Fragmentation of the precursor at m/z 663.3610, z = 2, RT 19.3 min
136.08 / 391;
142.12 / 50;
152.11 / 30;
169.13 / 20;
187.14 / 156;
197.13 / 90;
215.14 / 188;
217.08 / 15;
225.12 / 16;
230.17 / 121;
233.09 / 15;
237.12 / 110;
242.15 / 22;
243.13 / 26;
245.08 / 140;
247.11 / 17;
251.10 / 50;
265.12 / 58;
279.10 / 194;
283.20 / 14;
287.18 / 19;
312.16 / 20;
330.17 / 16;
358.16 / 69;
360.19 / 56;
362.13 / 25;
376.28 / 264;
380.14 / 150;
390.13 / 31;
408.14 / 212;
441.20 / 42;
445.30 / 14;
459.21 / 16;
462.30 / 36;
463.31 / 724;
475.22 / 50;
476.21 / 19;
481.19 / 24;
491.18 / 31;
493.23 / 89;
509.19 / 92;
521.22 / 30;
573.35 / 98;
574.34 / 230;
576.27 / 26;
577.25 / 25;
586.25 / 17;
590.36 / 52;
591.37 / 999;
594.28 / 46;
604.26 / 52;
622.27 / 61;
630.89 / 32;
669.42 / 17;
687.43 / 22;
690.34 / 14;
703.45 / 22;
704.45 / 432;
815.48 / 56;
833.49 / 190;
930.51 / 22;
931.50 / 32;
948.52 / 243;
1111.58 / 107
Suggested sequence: LTYDEIQSK[TMT6plex] [99%]
Mods: a TMT 6/10/11-plex tag on K9 | Chemical formula: C56[13C]4H97N12[15N]O20 | Calculated mass: 1324.7077 Da | Precursor error: -0.2 ppm
Fragment annotation: Imm-Y = 136.08; a2 = 187.14; b2-H2O = 197.13; b2 = 215.14; internal DE-CO = 217.08; internal EI-H2O = 225.12; intact tag = 230.17; internal TY-CO = 237.12; internal IQ = 242.15; internal EI = 243.13; internal DE = 245.08; internal TY-H2O = 247.11; internal YD-CO = 251.10; internal TY = 265.12; internal YD = 279.10; internal DEI = 358.16; b3-H2O = 360.19; internal TYD-H2O = 362.13; y1 = 376.28; internal TYD = 380.14; internal YDE-H2O = 390.13; internal YDE = 408.14; y2-H2O = 445.30; y2 = 463.31; b4-H2O = 475.22; b4 = 493.23; internal TYDE = 509.19; internal YDEI = 521.22; y3-H2O = 573.35; y3-NH3 = 574.34; y3 = 591.37; a5 = 594.28; b5-H2O = 604.26; b5 = 622.27; y4-NH3 = 687.43; y4 = 704.45; y5-H2O = 815.48; y5 = 833.49; y6-H2O = 930.51; y6-NH3 = 931.50; y6 = 948.52; y7 = 1111.58

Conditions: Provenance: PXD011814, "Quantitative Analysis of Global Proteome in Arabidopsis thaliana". Sample organism: Arabidopsis thaliana. Sample conditions: material: seedling. Digestion: trypsin. Mass spectrometer Q Exactive, fragmentation HCD.